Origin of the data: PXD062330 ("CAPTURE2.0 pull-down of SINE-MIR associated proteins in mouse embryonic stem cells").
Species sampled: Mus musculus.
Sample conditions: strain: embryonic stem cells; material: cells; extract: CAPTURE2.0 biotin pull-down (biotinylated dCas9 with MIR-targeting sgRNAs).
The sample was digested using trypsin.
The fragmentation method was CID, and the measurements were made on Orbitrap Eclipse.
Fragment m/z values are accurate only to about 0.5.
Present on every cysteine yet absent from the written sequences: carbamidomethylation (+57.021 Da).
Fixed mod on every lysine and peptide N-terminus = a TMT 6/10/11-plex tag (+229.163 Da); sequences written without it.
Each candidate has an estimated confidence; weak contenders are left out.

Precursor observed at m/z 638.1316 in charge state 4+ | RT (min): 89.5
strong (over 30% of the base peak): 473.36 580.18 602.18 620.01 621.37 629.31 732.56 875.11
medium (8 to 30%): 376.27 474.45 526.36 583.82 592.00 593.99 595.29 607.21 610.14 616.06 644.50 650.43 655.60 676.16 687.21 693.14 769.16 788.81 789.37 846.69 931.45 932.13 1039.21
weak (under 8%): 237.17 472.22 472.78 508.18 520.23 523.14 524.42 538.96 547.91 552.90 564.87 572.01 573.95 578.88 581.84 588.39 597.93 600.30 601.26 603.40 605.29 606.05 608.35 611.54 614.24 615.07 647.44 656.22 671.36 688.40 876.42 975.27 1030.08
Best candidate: LQTTVHTLQVIIDGLSQPK
Assignment confidence: 99%
Mods: only the fixed ones
Formula: C109[13C]8H199N27[15N]2O33
Calculated mass: 2548.4994 Da
Error: -0.8 ppm
Intensity explained: 36%
Cleavages seen: 9 of 18
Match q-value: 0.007
From protein: S1 RNA-binding domain-containing protein 1 (Srbd1, Q497V5)
Residues: 862-880
Species: Mus musculus
Precursor neutral mass: 2548.497 Da
Identified fragments:
y2^2 237.17
y1 376.27
y2 473.36
y2+i 474.45
y9^2 600.30
y4-NH3 671.36
b10^2 676.16
b11^2 732.56
b12^2 789.37
b13^2 846.69
b14^2 875.11
b15^2 931.45
b16^2 975.27
b17^2 1039.21